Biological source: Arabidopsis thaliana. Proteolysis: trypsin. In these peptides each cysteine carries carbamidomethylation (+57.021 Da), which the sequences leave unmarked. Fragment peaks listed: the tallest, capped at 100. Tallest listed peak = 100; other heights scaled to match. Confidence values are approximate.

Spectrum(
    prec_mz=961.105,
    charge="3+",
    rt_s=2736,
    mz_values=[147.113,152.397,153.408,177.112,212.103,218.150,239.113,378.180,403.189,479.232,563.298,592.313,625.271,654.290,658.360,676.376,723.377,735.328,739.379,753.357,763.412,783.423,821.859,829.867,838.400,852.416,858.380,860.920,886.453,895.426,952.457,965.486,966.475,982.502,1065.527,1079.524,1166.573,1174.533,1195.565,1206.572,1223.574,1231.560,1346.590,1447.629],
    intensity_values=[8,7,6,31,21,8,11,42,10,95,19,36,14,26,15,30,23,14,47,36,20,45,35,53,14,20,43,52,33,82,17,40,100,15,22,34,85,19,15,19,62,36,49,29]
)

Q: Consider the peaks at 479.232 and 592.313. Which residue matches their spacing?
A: The peaks are 113.081 apart, matching leucine or isoleucine (L/I) with residue mass 113.084.

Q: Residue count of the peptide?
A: It has 27 residues.

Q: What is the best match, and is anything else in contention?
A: HTGPGLLSMANSGPNTN[+0.9840]GCQFFITCAK (0.98)

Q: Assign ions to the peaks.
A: 147.113: y1; 212.103: internal PN; 218.150: y2; 239.113: b2; 378.180: y3; 479.232: y4; 563.298: b6; 592.313: y5; 658.360: b7-H2O; 676.376: b7; 739.379: y6; 763.412: b8; 829.867: y14++; 858.380: y15++; 886.453: y7; 965.486: b10; 1079.524: b11; 1166.573: b12; 1174.533: y9; 1206.572: b13-NH3; 1223.574: b13; 1231.560: y10; 1346.590: y11; 1447.629: y12

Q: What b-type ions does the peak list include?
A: b2, b6, b7, b8, b10, b11, b12 and b13.

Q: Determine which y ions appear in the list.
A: y1, y2, y3, y4, y5, y6, y7, y9, y10, y11, y12, y14 and y15.